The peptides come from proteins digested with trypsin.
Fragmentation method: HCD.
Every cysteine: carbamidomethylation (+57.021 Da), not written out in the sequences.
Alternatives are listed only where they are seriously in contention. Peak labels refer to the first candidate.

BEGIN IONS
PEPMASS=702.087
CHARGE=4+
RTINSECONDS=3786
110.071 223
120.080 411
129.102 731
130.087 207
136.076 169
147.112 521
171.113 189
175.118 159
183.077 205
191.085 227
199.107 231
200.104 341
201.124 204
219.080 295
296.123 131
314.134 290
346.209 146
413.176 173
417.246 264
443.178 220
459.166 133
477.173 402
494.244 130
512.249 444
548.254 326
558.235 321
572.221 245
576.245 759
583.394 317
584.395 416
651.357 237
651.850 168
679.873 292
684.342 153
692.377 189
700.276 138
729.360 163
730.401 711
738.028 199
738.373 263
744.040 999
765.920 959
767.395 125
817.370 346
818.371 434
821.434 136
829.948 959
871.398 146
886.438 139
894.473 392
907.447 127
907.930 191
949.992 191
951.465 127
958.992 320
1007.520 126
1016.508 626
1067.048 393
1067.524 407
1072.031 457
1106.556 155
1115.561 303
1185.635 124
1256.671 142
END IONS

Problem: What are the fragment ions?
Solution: 147.11 is y1; 346.21 is y3; 417.25 is y4; 679.87 is y12^2+; 730.40 is y13^2+; 765.92 is y14^2+; 829.95 is y15^2+; 894.47 is y16^2+; 958.99 is y17^2+; 1016.51 is y18^2+; 1115.56 is y20^2+; 744.04 is y20^3+; 219.08 is b2; 477.17 is b6; 576.25 is b7; 129.10 is y1-H2O; 130.09 is y1-NH3; 821.43 is y15-NH3^2+; 949.99 is y17-H2O^2+; 1106.56 is y20-H2O^2+; 413.18 is b6-CH4SO; 459.17 is b6-H2O; 512.25 is b7-CH4SO; 558.24 is b7-H2O; 191.09 is a2; 548.25 is a7; 171.11 is int(GL); 199.11 is int(PT); 200.10 is int(QA); 296.12 is int(PTD-H2O); 314.13 is int(PTD); 443.18 is int(PTDE); 572.22 is int(PTDEE); 700.28 is int(PTDEEQ)

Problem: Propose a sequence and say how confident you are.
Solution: M(+15.99)ASGGGVPTDEEQATGLEREIMIAAQK [0.99]

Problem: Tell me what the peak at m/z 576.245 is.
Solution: The ion b7 gives the peak at m/z 576.245; it corresponds to the first 7 residues (MASGGGV), charge 1+.